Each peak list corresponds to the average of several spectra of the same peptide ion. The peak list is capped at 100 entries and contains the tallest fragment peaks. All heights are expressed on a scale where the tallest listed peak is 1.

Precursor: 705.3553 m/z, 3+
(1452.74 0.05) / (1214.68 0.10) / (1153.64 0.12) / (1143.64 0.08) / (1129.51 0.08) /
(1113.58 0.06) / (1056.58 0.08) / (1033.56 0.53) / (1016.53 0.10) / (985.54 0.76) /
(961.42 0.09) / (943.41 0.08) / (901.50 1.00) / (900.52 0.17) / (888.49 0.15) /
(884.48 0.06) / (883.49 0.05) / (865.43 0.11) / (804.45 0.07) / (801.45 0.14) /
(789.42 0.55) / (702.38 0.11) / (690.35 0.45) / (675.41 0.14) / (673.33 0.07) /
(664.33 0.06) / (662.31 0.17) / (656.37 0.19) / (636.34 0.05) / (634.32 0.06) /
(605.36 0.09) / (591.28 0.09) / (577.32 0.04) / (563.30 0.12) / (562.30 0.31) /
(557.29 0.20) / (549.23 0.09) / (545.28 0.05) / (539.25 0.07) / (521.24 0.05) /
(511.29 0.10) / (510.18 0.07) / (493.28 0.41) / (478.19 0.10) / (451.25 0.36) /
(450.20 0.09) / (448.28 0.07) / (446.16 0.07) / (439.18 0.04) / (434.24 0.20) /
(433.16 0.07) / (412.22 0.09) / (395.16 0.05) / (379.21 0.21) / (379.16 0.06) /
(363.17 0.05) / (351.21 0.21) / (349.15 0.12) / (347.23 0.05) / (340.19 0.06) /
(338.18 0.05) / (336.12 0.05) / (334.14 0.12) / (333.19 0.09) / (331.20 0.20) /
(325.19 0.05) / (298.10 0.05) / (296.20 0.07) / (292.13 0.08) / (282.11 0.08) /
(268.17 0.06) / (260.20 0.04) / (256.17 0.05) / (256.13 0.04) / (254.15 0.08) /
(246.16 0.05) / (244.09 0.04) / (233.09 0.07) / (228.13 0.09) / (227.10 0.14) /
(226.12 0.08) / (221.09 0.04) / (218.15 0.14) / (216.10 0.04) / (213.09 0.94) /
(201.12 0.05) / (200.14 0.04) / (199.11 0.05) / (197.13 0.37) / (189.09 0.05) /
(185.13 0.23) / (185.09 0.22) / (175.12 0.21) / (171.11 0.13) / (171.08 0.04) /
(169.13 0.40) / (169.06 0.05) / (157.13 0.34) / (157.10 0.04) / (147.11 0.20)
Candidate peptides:
- AIADGYAPDSPAPVVQQTSAR (secure, 99%)
PTMs: none; Calculated monoisotopic mass: 2113.0440 Da; Cleavages seen: 14 of 20; Organism: Escherichia coli
Annotation:
985.54 y9
789.42 y7
690.35 y6
493.28 y9++
157.13 a2
185.13 b2
175.12 y1
434.24 y4
662.31 b7
888.49 y8
1153.64 y11
591.28 b6
961.42 b10
333.19 y3
1129.51 b12
943.41 b10-H2O
1056.58 y10
292.13 internal-GYA
673.33 y6-NH3
296.20 internal-PVV
634.32 a7
268.17 internal-APV
336.12 internal-DGY
246.16 y2
1452.74 y14
256.17 b3
256.13 internal-SPA
577.32 y11++
244.09 internal-ADG

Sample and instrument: Sample species: Escherichia coli. Fragmentation = HCD.